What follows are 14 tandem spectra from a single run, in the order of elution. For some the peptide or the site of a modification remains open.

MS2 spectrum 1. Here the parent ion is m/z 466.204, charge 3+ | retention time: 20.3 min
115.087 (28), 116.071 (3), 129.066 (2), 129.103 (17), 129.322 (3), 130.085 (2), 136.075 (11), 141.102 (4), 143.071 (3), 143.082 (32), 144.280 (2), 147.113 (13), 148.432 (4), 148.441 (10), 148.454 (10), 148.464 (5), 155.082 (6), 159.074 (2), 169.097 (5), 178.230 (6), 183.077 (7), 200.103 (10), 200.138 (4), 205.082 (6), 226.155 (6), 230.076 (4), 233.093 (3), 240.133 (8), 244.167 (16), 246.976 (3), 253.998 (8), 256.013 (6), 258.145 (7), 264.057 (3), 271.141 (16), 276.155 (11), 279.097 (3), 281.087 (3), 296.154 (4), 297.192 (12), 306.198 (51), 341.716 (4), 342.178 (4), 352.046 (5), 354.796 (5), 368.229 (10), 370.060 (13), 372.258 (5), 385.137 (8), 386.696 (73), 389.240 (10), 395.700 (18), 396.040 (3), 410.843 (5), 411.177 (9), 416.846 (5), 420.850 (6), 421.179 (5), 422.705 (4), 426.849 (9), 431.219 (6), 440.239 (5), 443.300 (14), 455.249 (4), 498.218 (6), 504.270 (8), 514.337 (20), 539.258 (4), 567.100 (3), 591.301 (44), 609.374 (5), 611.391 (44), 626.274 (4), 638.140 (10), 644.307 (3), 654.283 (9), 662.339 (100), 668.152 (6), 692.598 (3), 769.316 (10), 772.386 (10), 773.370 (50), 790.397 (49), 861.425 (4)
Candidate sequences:
1. LDC[Carbamidomethyl]C[Carbamidomethyl]AGQDSLEK picked at isotope +1 (0.60)
2. something unlisted (0.40)
Peak labels: y5 591.301, y1-H2O 129.103, y1 147.113, y2 276.155, y3 389.240, y2-H2O 258.145, y5++ 296.154, y1-NH3 130.085

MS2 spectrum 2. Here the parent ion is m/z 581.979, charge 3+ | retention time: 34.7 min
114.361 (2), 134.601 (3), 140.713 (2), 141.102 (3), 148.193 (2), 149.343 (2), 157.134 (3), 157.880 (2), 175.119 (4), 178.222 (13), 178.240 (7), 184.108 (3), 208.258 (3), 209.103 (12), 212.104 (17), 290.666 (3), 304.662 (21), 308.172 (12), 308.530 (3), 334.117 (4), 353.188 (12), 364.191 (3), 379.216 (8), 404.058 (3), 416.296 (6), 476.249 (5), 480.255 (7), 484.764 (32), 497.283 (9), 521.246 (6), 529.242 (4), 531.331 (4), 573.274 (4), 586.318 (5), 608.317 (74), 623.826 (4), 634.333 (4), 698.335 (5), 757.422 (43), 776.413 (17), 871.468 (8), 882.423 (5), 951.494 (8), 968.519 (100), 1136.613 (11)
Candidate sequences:
1. AHVTAQPAPNPEDLKR (0.99)
Modified residues: none
Calculated monoisotopic mass: 1742.9064 Da
Explained intensity: 80%
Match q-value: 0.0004
Stretches of unproven order: A1-H2, T4-A5, P11-E12, L14-K15
Peak labels: y8 968.519, b6 608.317, y6 757.422, y8++ 484.764, b6++ 304.662, internal PN 212.104, b8 776.413, b2 209.103, b7++ 353.188, b3 308.172, y10 1136.613, y8-NH3 951.494, y7 871.468, y6++ 379.216, b5 480.255, y3 416.296, y8-NH3++ 476.249, y4 531.331, y1 175.119, y11-H2O++ 623.826, internal PN-CO 184.108

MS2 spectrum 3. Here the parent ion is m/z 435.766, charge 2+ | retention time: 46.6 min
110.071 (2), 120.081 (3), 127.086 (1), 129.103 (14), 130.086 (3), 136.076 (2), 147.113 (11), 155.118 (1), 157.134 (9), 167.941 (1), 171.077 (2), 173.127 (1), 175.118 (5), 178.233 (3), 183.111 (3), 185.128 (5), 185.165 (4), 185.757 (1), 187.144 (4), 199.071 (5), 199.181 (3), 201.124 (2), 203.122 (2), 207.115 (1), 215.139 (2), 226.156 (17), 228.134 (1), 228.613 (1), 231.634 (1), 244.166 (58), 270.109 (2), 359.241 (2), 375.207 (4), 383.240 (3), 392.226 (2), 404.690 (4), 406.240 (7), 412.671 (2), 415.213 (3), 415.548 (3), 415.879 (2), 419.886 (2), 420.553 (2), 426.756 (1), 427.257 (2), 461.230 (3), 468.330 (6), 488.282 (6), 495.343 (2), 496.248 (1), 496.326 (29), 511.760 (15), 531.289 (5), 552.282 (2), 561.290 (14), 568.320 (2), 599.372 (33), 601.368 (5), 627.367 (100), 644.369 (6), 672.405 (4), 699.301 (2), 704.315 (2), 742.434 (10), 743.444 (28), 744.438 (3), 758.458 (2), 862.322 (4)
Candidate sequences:
1. [Delta:H(2)C(2)]-RVTIMPK (0.75)
2. something unlisted (0.25)
Peak labels: b5 627.367, y2 244.166, a5 599.372, b4 496.326, y2-H2O 226.156, y1-H2O 129.103, y1 147.113, a4 468.330, y3 375.207, internal TI-CO 187.144, b3 383.240, y1-NH3 130.086, precursor-NH3++ 427.257, internal TI 215.139, internal VT 201.124, internal VT-CO 173.127

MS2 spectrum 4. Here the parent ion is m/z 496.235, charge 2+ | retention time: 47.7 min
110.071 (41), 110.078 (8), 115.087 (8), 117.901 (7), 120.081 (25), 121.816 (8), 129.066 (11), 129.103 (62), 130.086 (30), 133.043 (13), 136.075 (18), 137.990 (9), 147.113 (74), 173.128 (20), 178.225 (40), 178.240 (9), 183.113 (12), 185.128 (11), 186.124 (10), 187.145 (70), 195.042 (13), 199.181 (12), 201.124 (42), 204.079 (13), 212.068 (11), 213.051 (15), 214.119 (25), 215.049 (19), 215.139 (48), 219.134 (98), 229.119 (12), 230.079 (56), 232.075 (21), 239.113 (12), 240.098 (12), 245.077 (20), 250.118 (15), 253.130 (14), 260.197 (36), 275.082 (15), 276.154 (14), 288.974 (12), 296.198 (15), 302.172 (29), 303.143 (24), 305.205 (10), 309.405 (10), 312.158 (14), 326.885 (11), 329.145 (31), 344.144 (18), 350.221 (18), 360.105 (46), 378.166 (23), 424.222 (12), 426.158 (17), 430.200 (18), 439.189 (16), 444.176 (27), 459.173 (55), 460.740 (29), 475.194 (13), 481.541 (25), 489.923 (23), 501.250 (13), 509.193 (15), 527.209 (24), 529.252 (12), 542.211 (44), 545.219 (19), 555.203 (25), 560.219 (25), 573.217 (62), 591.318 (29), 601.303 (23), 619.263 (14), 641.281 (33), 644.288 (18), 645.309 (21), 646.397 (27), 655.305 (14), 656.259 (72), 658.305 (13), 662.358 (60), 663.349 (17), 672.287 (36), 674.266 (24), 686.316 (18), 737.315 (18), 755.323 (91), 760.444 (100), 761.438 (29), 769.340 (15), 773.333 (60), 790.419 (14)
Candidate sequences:
1. GGVDDEVTLS (0.99)
Modified residues: none
Calculated monoisotopic mass: 990.4506 Da
Explained intensity: 29%
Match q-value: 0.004
Stretches of unproven order: G1-V3, L9-S10
Peak labels: y2 219.134, b8-H2O 755.323, b6 573.217, b8 773.333, internal VDDE 459.173, internal DDE 360.105, y2-H2O 201.124, b7 672.287, b4 329.145, y3-H2O 302.172, b5 444.176, b6-H2O 555.203, b3 214.119, y6-H2O 645.309, a6 545.219, internal DEV 344.144, a7 644.288, b5-H2O 426.158, a3 186.124

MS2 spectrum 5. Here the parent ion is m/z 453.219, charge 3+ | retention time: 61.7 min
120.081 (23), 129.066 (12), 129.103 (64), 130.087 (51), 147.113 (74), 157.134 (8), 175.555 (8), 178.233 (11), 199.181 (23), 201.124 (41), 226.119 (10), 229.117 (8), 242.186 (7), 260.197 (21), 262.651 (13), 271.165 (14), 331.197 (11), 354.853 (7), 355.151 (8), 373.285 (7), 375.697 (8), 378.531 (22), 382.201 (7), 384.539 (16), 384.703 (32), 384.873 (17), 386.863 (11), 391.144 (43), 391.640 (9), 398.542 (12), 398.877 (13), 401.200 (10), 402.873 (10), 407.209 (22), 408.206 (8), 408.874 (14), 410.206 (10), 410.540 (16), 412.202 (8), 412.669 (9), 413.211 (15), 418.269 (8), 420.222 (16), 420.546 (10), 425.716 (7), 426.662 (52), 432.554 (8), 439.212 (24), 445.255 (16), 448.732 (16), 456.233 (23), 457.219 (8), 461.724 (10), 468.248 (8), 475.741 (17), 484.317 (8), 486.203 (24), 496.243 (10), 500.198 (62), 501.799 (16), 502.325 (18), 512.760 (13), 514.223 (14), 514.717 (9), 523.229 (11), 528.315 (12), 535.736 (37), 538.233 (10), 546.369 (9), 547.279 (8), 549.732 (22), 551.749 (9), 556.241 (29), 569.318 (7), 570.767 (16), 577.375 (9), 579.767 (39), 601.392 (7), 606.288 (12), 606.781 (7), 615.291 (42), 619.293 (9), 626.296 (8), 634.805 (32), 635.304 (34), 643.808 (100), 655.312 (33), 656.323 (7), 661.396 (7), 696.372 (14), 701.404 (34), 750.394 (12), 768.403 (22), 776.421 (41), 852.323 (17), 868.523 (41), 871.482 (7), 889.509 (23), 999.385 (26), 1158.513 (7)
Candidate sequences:
1. AGALNSNDAFVLK with a calcium ion in place of two protons (+37.947 Da) (unlocalised) (0.90)
Peak labels: y12++ 643.808, y1 147.113, y1-H2O 129.103, y1-NH3 130.087, y11++ 615.291, y10++ 579.767, y12-NH3++ 635.304, y12-H2O++ 634.805, b10 999.385, Imm-F 120.081, y2 260.197, b9 852.323, y10-H2O++ 570.767, y9-H2O++ 514.223, b2 129.066, y11-H2O++ 606.288, y9++ 523.229, b5-NH3 410.206, b6-H2O 496.243, y9-NH3++ 514.717, y5 577.375, y11-NH3++ 606.781, y2-H2O 242.186

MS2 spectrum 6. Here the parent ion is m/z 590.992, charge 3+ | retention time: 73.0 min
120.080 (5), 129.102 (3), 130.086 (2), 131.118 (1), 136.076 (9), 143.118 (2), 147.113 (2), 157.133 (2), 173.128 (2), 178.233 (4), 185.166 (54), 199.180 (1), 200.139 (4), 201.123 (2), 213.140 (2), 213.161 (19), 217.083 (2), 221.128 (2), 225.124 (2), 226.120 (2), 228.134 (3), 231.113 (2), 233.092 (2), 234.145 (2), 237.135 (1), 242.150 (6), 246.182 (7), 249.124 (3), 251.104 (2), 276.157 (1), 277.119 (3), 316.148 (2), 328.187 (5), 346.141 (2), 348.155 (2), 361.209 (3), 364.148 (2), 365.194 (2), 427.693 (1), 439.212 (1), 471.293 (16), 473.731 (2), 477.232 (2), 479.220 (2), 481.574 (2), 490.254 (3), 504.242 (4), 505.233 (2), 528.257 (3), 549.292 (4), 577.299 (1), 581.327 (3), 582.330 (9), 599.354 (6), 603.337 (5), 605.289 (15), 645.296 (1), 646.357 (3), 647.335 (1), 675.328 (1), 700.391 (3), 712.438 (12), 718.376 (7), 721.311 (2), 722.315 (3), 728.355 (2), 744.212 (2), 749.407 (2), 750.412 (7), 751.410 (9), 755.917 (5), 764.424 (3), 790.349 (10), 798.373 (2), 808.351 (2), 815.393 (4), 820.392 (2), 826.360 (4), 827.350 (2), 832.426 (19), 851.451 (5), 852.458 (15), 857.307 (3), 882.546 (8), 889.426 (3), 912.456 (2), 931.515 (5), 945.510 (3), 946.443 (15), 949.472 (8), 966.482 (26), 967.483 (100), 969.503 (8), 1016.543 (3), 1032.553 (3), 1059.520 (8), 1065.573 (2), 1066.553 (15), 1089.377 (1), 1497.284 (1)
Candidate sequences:
1. VHQYFN[Deamidated]VGLIQPGAVK (0.99)
Modified residues: deamidation on N6
Calculated monoisotopic mass: 1769.9465 Da
Explained intensity: 22%
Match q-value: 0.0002
Stretches of unproven order: V1-H2, P12-A14
Peak labels: y5 471.293, b8 946.443, y7 712.438, b6 790.349, Imm-Y 136.076, y6-NH3 582.330, y9 882.546, b9 1059.520, y2 246.182, y6 599.354, Imm-F 120.080, y1-H2O 129.102, b7 889.426, internal GAV 228.134, b4 528.257, y1 147.113, y1-NH3 130.086, b8++ 473.731, b3 365.194, internal PGA 226.120, a5 647.335, b5 675.328, b2 237.135

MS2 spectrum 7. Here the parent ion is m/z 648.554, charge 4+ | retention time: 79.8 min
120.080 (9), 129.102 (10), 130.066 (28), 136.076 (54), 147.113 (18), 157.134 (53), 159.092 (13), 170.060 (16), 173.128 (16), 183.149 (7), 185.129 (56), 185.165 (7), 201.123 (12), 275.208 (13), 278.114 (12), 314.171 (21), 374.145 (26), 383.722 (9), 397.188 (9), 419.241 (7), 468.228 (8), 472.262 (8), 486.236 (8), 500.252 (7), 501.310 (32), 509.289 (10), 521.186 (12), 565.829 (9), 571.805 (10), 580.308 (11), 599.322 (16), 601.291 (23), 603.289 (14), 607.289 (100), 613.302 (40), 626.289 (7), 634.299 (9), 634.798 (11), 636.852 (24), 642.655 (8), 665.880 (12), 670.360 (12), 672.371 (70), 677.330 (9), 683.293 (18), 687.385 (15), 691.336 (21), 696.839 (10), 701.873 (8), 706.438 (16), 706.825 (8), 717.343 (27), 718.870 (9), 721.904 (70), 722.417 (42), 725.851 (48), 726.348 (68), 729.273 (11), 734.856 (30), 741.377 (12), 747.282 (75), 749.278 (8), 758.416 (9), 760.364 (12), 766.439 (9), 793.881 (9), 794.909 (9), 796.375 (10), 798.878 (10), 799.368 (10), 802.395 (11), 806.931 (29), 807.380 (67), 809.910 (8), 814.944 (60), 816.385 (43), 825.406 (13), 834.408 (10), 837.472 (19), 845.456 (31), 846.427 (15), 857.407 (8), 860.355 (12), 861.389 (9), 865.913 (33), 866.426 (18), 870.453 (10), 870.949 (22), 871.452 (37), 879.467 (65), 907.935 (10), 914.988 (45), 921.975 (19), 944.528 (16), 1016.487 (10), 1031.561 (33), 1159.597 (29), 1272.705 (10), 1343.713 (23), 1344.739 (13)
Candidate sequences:
1. QGLYRHPWDDISYVLPEHM[Oxidation]SM picked at isotope +1 (0.50)
2. QGLYRHPWDDISYVLPEHMSM[Oxidation] picked at isotope +1 (0.40)
Peak labels under the best match: y6 747.282, b12-NH3++ 726.348, b13-H2O++ 807.380, Imm-Y 136.076, b12-H2O++ 725.851, b13++ 816.385, b14++ 865.913, b12++ 734.856, y6++ 374.145, b11++ 691.336, Imm-W 159.092, y4 521.186, y6-H2O 729.273, b10++ 634.798, b14-NH3++ 857.407, b10-NH3++ 626.289

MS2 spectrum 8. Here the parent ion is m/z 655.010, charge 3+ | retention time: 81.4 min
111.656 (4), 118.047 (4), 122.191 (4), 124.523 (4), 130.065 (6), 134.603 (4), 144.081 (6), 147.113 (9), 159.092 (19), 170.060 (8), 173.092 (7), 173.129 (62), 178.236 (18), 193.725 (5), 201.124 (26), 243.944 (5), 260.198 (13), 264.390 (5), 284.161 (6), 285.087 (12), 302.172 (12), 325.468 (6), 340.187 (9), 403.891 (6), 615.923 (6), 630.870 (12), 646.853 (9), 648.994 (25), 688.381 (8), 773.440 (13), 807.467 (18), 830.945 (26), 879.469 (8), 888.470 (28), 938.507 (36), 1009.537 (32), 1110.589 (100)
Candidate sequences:
1. WDDGLDQYRLTPLELK picked at isotope +1 (0.90)
Modified residues: none
Calculated monoisotopic mass: 1960.9894 Da
Explained intensity: 29%
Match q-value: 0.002
Stretches of unproven order: G4-L5, Q7-E14
Peak labels: y15++ 888.470, y14++ 830.945, precursor-NH3+++ 648.994, Imm-W 159.092, y13++ 773.440, y2 260.198, y10++ 630.870, y1 147.113, internal PLE 340.187, y15-H2O++ 879.469, y11++ 688.381

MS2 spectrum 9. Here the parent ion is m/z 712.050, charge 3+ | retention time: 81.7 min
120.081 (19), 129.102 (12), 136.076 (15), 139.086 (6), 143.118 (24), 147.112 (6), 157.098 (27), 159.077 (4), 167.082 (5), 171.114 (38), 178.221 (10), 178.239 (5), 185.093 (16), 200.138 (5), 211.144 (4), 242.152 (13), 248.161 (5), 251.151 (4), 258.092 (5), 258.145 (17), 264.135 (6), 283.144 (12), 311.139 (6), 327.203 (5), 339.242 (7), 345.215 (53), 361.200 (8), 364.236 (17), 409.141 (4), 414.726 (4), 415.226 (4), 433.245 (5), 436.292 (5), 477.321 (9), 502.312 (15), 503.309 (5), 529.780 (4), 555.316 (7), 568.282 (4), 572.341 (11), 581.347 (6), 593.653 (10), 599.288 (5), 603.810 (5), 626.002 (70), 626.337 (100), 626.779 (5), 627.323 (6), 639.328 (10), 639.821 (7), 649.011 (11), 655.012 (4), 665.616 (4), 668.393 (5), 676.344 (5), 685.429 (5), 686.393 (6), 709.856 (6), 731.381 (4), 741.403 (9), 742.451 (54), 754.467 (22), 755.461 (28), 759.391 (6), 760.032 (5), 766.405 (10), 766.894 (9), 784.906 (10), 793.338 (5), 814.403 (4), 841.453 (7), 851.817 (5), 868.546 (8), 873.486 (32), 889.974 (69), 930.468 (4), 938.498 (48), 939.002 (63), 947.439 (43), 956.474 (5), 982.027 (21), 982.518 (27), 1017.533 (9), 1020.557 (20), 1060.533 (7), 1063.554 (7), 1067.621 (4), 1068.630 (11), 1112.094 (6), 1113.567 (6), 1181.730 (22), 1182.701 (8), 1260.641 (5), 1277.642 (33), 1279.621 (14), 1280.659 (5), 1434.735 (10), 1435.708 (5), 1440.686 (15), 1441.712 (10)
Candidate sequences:
1. VASPPIKYPC[Carbamidomethyl]FMGINIPTK picked at isotope +1 (0.99)
Modified residues: carbamidomethylation on C10
Calculated monoisotopic mass: 2132.1162 Da
Explained intensity: 58%
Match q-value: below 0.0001
Stretches of unproven order: P9-C10, N15-I16
Peak labels: y16+++ isotope 626.337, y16+++ 626.002, y15++ 889.974, y16++ isotope 939.002, y7 742.451, y3 345.215, y16++ 938.498, b2 171.114, y11 1277.642, y8 873.486, a2 143.118, y17++ 982.027, y9 1020.557, Imm-F 120.081, b3 258.145, Imm-Y 136.076, y12 1440.686, y1-H2O 129.102, y5 572.341, y13++ 784.906, y11++ 639.328, y18++ 1017.533, y14++ 841.453, internal PIK 339.242, y5-NH3 555.316, b10 1113.567, internal PIKYPC[Carbamidomethyl] 759.391, y1 147.112, internal PPIK 436.292, y6 685.429, y6-NH3 668.393, y3-H2O 327.203, y2 248.161, b11 1260.641, y17+++ 655.012

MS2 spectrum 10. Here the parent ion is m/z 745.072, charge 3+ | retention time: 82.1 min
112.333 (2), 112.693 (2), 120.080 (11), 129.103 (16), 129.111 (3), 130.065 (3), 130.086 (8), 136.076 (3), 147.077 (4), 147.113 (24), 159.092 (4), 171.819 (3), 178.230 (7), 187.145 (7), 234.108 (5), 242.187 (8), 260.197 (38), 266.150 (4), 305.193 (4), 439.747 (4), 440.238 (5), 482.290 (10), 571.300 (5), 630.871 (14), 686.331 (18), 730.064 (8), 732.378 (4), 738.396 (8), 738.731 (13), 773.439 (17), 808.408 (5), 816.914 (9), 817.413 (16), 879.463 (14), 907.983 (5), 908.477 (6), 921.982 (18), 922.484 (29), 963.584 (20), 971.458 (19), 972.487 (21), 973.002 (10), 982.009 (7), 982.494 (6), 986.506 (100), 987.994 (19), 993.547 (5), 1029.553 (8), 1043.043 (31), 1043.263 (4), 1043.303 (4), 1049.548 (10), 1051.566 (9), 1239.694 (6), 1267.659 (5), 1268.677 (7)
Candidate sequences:
1. IRWDDGLDQYRLTPLELK picked at isotope +2 (0.90)
Modified residues: none
Calculated monoisotopic mass: 2230.1746 Da
Explained intensity: 65%
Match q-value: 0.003
Stretches of unproven order: I1-D4, G6-D8, Q9-T13, P14-L15
Peak labels: b16++ 986.506, y2 260.197, b17++ 1043.043, b15++ isotope 922.484, y1 147.113, b8 971.458, b15++ 921.982, b5 686.331, y13++ 773.439, b13++ isotope 817.413, y1-H2O 129.103, y15-H2O++ 879.463, y10++ 630.871, precursor-NH3+++ 738.731, y16-NH3++ 973.002, b13++ 816.914, y2-H2O 242.187, precursor-H2O+++ 738.396, y1-NH3 130.086, b13-NH3++ 808.408, b4 571.300, Imm-W 159.092, Imm-Y 136.076

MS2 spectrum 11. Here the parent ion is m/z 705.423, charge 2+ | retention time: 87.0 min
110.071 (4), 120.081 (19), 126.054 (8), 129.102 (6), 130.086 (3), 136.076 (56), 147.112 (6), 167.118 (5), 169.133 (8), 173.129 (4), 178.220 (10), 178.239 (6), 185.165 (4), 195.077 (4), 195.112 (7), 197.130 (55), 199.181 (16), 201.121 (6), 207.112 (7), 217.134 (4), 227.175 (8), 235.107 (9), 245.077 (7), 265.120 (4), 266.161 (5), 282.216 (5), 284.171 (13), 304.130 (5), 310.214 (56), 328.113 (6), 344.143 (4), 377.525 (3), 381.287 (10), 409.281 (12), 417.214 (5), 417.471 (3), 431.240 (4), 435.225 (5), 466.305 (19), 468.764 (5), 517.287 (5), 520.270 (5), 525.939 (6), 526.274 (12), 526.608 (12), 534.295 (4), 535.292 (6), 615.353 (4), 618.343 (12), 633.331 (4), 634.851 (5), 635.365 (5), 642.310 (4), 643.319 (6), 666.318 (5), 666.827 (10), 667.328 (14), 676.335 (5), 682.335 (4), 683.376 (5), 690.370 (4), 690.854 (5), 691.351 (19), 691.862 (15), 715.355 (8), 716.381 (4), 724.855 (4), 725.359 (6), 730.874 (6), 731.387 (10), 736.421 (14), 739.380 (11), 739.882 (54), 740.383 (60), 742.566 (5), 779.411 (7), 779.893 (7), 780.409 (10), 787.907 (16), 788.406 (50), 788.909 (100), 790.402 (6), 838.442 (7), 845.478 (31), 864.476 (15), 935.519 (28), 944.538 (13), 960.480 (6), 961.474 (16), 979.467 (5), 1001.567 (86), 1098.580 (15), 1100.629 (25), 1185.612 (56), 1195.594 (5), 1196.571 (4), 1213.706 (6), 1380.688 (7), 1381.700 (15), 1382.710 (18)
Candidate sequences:
1. [Delta:H(2)C(2)]-LGLVGVNLSLDGVK (0.85)
2. something unlisted (0.15)
Modified residues: an acetaldehyde adduct on the N-terminus
Calculated monoisotopic mass: 1408.8290 Da
Explained intensity: 26%
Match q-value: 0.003
Stretches of unproven order: L1-G2, N7-L8, S9-V13
Peak labels: y10 1001.567, b3 310.214, b2 197.130, y8 845.478, y11 1100.629, b5 466.305, y9 944.538, y6 618.343, b4 409.281, a4 381.287, a2 169.133, y1 147.112, y1-H2O 129.102, y12 1213.706, a3 282.216, y1-NH3 130.086

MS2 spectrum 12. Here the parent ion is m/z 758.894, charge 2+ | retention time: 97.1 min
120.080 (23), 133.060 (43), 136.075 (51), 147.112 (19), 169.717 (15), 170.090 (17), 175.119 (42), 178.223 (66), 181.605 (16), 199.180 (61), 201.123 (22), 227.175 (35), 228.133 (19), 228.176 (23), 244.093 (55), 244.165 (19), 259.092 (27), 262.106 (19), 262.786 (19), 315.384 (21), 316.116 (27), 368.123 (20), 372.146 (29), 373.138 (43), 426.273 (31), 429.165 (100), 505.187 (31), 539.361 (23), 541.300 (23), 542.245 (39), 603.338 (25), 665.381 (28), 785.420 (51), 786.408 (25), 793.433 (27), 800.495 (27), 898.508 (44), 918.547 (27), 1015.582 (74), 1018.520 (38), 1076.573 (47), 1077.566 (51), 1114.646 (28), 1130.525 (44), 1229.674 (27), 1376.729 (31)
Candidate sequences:
1. LLQALMDILNEEN picked at isotope +1 (0.99)
Modified residues: none
Calculated monoisotopic mass: 1514.7650 Da
Explained intensity: 28%
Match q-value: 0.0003
Stretches of unproven order: Q3-A4, M6-D7, N10-E11
Peak labels: a2 199.180, y2-H2O 244.093, b7 785.420, b8 898.508, y1 133.060, y3-H2O 373.138, b2 227.175, y4 505.187, b4 426.273, b5 539.361, y2 262.106

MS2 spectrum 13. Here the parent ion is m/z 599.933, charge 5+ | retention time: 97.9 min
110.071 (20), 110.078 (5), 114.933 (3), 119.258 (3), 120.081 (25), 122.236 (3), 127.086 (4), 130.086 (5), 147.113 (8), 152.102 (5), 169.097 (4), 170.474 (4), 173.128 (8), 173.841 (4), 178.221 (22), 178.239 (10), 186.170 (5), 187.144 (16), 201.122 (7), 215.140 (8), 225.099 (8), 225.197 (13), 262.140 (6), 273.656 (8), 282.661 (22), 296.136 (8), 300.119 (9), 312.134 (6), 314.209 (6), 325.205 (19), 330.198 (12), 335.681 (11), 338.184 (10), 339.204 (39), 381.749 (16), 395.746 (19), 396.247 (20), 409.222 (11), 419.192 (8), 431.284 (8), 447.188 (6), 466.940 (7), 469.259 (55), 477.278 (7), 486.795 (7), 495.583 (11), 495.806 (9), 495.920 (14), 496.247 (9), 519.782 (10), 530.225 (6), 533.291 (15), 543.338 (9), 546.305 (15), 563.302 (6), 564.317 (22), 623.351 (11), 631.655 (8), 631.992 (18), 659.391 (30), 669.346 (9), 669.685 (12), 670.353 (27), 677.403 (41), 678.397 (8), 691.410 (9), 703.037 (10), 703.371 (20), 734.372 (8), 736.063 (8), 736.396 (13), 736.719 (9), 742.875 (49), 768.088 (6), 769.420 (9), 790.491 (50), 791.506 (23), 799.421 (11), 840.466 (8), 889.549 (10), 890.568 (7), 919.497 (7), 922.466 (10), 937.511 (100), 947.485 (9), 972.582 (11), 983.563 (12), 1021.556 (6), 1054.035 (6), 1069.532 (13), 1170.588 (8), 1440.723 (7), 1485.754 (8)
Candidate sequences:
1. [Delta:H(2)C(2)]-LLSHSLLVTLASHLPSDFTPAVHASLDK (0.90)
Modified residues: an acetaldehyde adduct on the N-terminus
Calculated monoisotopic mass: 2994.6179 Da
Explained intensity: 75%
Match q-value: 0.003
Stretches of unproven order: L1-H4, A11-H13, P15-F18, A24-L26
Peak labels: y9 937.511, y9++ 469.259, b7 790.491, y14++ 742.875, b6 677.403, b6++ 339.204, b6-H2O 659.391, y6 670.353, Imm-F 120.081, b5 564.317, b5++ 282.661, y20+++ isotope 703.371, Imm-H 110.071, b7++ 395.746, y18+++ isotope 631.992, internal TL-CO 187.144, y5 533.291, b5-H2O 546.305, y14+++ isotope 495.920, a2 225.197, y21+++ isotope 736.396, b6-H2O++ 330.198, y19+++ isotope 669.685, y15++ 799.421, y14+++ 495.583, y6++ 335.681, b9-H2O 972.582, internal LASH 409.222, y20+++ 703.037, b8 889.549, y10++ 519.782, internal LSH 338.184, b9++ 495.806, y7 769.420, b10-H2O++ 543.338, y19+++ 669.346, internal PSD 300.119, internal TL 215.140, b5-H2O++ 273.656, internal ASH 296.136, y8 840.466, y14-NH3++ 734.372, y18+++ 631.655, internal SH 225.099, y21+++ 736.063, y1 147.113, internal LS-CO 173.128, b4 477.278, b13+++ 466.940, internal LS 201.122, b9-H2O++ 486.795, y9-H2O 919.497, internal PSDF 447.188, internal SLL 314.209, y20++ 1054.035, y2 262.140, y1-NH3 130.086, internal PA 169.097

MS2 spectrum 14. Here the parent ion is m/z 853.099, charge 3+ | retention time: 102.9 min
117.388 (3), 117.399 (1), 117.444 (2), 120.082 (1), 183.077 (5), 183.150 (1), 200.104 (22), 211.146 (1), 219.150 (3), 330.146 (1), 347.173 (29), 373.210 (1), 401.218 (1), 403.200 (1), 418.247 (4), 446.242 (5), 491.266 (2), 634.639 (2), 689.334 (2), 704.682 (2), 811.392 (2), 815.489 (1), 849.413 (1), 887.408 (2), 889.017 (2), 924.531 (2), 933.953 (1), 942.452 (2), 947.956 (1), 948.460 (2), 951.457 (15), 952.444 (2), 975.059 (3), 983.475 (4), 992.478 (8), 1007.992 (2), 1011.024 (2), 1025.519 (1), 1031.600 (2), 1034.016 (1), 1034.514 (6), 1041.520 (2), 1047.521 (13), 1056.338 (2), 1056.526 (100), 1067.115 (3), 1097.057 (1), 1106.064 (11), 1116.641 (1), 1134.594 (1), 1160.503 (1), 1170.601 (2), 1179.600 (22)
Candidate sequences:
1. AQFVPLPVSVSVEFAVAATDC[Carbamidomethyl]IAK with a calcium ion in place of two protons (+37.947 Da) (unlocalised) (0.40)
2. something unlisted (0.60)
Peak labels: y20++ 1056.526, b3 347.173, b2 200.104, y22++ 1179.600, y18++ 951.457, y20-H2O++ 1047.521, y21++ 1106.064, b2-NH3 183.077, b4 446.242, a4 418.247, y4 491.266, y19++ 1007.992, y18-H2O++ 942.452, y6-H2O 689.334, internal PL-CO 183.150, y21-H2O++ 1097.057, internal VSVS 373.210, b3-NH3 330.146, y8 849.413, Imm-F 120.082, internal PL 211.146

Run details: The analysed material came from Mus musculus. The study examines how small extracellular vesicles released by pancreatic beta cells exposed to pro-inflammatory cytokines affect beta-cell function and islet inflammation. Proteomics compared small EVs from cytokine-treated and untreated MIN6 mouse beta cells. Sample details: strain: MIN6; material: small extracellular vesicles from beta cells; treatment: pro-inflammatory cytokines. The digest was prepared with trypsin. Spectra from Orbitrap Fusion Lumos, fragmentation method HCD.